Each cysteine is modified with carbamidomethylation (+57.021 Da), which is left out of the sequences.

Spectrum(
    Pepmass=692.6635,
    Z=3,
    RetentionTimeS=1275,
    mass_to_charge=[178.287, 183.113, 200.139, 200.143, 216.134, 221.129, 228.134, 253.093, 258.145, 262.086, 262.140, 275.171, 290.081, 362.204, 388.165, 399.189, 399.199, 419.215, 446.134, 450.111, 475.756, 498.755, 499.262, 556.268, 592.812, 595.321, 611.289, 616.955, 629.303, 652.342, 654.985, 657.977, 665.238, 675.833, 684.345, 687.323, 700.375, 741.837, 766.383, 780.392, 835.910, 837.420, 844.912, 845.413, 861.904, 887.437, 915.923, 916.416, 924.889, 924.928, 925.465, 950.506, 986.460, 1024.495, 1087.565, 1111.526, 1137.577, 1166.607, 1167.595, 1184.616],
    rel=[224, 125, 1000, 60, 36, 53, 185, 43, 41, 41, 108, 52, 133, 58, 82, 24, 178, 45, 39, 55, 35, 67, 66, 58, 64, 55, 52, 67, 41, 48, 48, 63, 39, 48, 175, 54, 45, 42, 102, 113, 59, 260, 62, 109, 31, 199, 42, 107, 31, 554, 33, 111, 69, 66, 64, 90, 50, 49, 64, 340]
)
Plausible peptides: {"NICECSKPHIANGPVHDK": 0.99}
Modifications: only the fixed ones | Elemental formula: C86H138N28O28S2 | Theoretical neutral mass: 2074.9677 Da | Precursor mass error: +0.5 ppm | Bond coverage: 13 of 17 | Protein's organism: Escherichia coli
Fragment annotation:
262.140  y2
399.199  y3
595.321  y5
652.342  y6
766.383  y7
837.420  y8
419.215  y8++
950.506  y9
475.756  y9++
1087.565  y10
1184.616  y11
592.812  y11++
700.375  y13++
780.392  y14++
844.912  y15++
924.928  y16++
616.955  y16+++
228.134  b2
388.165  b3
1166.607  y11-H2O
1167.595  y11-NH3
835.910  y15-H2O++
915.923  y16-H2O++
916.416  y16-NH3++
200.139  a2
216.134  internal SK
253.093  internal HD
262.086  internal CE-CO
290.081  internal CE
450.111  internal CEC
845.413  y15++ isotope

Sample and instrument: The sample comes from Escherichia coli. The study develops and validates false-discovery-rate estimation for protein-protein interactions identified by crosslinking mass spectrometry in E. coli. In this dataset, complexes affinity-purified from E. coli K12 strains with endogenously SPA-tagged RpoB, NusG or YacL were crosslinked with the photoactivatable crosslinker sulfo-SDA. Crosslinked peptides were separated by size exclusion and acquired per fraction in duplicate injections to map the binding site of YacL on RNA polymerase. Sample details: run type: fraction series; strain: K12; material: affinity pull-down eluate from cell lysate; genotype: SPA-tagged nusG; treatment: anti-FLAG pull-down, bait NusG; extract: sulfo-SDA crosslinked tryptic peptides, peptide size exclusion fraction; fraction: SEC fraction 10. Digestion of the proteins employed trypsin. The experiment used Orbitrap Fusion Lumos as its mass spectrometer.